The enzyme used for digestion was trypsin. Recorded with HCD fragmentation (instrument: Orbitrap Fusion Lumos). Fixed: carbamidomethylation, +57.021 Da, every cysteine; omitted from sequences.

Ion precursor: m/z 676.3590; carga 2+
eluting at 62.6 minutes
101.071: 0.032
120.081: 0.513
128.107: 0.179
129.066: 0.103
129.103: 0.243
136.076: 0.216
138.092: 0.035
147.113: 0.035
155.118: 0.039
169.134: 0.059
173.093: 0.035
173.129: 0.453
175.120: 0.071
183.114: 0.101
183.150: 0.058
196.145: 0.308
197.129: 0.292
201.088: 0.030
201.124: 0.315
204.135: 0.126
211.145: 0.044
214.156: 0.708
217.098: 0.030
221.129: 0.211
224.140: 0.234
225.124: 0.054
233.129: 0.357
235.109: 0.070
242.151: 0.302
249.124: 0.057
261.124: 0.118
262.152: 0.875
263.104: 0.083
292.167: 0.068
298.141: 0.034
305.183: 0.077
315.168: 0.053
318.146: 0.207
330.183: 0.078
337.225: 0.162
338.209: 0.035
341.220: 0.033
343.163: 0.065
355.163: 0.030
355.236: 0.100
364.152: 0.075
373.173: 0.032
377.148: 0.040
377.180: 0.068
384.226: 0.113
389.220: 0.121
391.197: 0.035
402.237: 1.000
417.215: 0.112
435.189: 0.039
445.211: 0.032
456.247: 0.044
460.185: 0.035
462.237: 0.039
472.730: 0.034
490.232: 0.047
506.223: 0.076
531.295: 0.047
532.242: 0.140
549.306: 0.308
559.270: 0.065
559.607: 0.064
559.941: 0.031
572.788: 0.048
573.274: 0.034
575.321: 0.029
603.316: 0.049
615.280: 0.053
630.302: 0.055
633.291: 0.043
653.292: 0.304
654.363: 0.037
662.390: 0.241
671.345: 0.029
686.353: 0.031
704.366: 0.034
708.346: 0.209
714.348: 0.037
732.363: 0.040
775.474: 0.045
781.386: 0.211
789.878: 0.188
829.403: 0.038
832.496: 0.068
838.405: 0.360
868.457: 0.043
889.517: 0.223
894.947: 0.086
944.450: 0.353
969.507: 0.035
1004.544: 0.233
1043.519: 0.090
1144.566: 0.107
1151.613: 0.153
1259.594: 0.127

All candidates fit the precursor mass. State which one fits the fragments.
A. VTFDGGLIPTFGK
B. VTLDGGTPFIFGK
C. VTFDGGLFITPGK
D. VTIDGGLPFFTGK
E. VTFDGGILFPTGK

Candidate E.

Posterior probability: 90%
Fragment matches:
* 120.081 = immonium F
* 129.103 = y(1)-H2O
* 147.113 = y(1)
* 173.129 = a(2)
* 183.114 = b(2)-H2O
* 201.124 = b(2)
* 204.135 = y(2)
* 305.183 = y(3)
* 330.183 = b(3)-H2O
* 341.220 = int GGIL
* 343.163 = int DGGI
* 364.152 = int TFD
* 377.148 = int FDGG
* 384.226 = y(4)-H2O
* 402.237 = y(4)
* 445.211 = b(4)-H2O
* 531.295 = y(5)-H2O
* 549.306 = y(5)
* 662.390 = y(6)
* 775.474 = y(7)
* 832.496 = y(8)
* 889.517 = y(9)
* 1004.544 = y(10)
* 1151.613 = y(11)